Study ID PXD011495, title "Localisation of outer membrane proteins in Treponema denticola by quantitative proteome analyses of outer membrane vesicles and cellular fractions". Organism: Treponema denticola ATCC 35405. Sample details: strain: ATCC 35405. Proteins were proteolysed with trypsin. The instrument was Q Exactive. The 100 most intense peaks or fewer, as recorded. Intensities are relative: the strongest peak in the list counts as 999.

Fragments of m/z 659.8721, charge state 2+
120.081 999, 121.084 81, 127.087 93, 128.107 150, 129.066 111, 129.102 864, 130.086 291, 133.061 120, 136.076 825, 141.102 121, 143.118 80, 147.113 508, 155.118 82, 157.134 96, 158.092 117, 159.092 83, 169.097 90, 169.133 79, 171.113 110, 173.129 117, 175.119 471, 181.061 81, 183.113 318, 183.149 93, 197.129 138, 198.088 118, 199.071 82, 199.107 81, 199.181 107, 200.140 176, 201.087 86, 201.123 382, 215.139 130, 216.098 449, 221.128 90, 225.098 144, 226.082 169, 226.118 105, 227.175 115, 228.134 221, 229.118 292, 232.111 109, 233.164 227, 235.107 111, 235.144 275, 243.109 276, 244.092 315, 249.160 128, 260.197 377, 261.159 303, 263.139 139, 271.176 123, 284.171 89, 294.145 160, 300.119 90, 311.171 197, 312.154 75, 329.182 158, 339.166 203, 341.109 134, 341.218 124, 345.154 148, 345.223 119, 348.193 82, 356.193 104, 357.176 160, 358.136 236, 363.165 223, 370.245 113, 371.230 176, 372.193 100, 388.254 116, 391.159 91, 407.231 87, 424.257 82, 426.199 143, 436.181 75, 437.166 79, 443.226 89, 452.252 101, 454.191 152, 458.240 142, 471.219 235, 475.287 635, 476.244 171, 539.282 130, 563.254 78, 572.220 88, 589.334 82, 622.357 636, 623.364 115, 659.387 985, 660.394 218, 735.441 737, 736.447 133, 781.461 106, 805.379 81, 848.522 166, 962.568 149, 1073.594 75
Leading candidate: LDQNILFSQIK
ID confidence: 99%
Other possibilities: none found
Chemical formula: C60H99N15O18; Monoisotopic mass: 1317.7293 Da; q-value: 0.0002
Fragment ions:
  147.113 y1+ +K
  260.197 y2+ +I
  388.254 y3+ +Q
  475.287 y4+ +S
  622.357 y5+ +F
  735.441 y6+ +L
  848.522 y7+ +I
  962.568 y8+ +N
  229.118 b2+ +LD
  357.176 b3+ +Q
  471.219 b4+ +N
  129.102 y1-H2O+
  130.086 y1-NH3+
  370.245 y3-H2O+
  371.230 y3-NH3+
  1073.594 y9-NH3+
  339.166 b3-H2O+
  454.191 b4-NH3+
  201.123 a2+
  329.182 a3+
  443.226 a4+
  341.218 int. NIL
  345.154 int. FSQ-H2O
  348.193 int. LFS
  356.193 int. QNI
  358.136 int. DQN
  363.165 int. FSQ
  120.081 F immonium
  121.084 F immonium iso1
  623.364 y5+ iso1
  736.447 y6+ iso1